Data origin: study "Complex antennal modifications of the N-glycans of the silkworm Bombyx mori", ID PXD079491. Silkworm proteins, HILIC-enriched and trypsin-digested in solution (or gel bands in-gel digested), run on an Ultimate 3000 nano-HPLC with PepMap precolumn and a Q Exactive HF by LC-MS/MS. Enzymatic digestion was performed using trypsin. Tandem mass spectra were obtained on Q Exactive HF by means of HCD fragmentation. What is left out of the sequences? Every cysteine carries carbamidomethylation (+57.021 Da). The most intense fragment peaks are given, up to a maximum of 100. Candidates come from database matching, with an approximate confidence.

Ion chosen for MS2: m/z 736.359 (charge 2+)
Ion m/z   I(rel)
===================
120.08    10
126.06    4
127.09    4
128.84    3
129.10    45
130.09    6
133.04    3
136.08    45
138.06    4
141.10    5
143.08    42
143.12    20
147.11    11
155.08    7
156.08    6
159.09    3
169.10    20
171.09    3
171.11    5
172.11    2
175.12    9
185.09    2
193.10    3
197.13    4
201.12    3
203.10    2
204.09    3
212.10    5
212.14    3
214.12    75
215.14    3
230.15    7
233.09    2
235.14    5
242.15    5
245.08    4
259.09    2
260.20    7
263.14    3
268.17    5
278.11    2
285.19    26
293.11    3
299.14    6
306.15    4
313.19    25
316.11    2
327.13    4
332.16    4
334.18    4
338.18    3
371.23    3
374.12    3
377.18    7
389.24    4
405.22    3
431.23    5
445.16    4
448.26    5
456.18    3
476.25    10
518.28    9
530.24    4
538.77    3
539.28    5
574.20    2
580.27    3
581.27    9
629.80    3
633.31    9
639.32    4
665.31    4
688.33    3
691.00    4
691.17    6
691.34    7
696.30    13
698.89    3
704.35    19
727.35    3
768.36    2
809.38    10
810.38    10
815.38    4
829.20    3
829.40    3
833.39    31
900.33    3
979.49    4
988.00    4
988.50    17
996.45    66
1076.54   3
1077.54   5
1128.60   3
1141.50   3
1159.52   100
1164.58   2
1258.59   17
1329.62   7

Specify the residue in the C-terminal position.
Lysine, K.

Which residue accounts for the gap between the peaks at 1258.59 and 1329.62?
With a residue mass of 71.04, alanine (A) matches the gap of 71.03.

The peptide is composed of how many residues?
Length: 13 residues.

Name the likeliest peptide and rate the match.
AAAVYYEADEELK
Estimated probability: 99%

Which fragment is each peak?
  129.10 y1-H2O
  130.09 y1-NH3
  136.08 Y immonium
  143.08 b2
  143.12 internal AV-CO
  147.11 y1
  171.11 internal AV
  214.12 b3
  235.14 internal VY-CO
  242.15 internal AAV
  245.08 internal DE
  259.09 internal EE
  260.20 y2
  263.14 internal VY
  285.19 a4
  293.11 internal YE
  299.14 internal YY-CO
  313.19 b4
  316.11 internal EAD
  327.13 internal YY
  334.18 internal AVY
  371.23 y3-H2O
  374.12 internal DEE
  389.24 y3
  405.22 internal AAVY
  445.16 internal EADE
  448.26 a5
  456.18 internal YYE
  476.25 b5
  518.28 y4
  580.27 y9^2+
  629.80 y10^2+
  633.31 y5
  639.32 b6
  665.31 y11^2+
  704.35 y6
  727.35 precursor-H2O^2+
  768.36 b7
  815.38 y7-H2O
  833.39 y7
  996.45 y8
  1141.50 y9-H2O
  1159.52 y9
  1258.59 y10
  1329.62 y11

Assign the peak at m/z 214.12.
m/z 214.12 = b3; the first 3 residues (AAA), charge 1+.

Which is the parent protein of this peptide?
glutathione transferase (692631, Q7Z1E3), residues 102 to 114.